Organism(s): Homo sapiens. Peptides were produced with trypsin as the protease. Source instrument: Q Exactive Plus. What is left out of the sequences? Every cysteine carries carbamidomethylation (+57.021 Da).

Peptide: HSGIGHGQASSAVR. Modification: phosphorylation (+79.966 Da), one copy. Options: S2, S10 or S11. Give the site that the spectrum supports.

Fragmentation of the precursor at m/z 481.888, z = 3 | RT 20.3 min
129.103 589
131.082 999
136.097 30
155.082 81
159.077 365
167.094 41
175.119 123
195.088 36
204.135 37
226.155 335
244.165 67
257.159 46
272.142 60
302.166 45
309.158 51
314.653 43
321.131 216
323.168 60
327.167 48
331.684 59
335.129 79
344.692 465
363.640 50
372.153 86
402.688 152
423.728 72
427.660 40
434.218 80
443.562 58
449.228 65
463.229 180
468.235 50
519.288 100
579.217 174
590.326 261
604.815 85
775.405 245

y5 at 519.288, y6 at 590.326 and y8 at 775.405 can be matched with the modification on S2, but not with it on S10. The site that agrees with y5 at 519.288, y6 at 590.326 and y8 at 775.405 is S2 and not S11. The modification is located at S2, i.e. HS(ph)GIGHGQASSAVR.

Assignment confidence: almost certain, 99%
What each peak is:
  175.119 y1
  257.159 y2-NH3
  314.653 b7-H3PO4++
  335.129 b6++
  363.640 b7++
  434.218 b5-H3PO4
  449.228 precursor-H3PO4+++
  519.288 y5
  590.326 y6
  604.815 y13-H3PO4++
  775.405 y8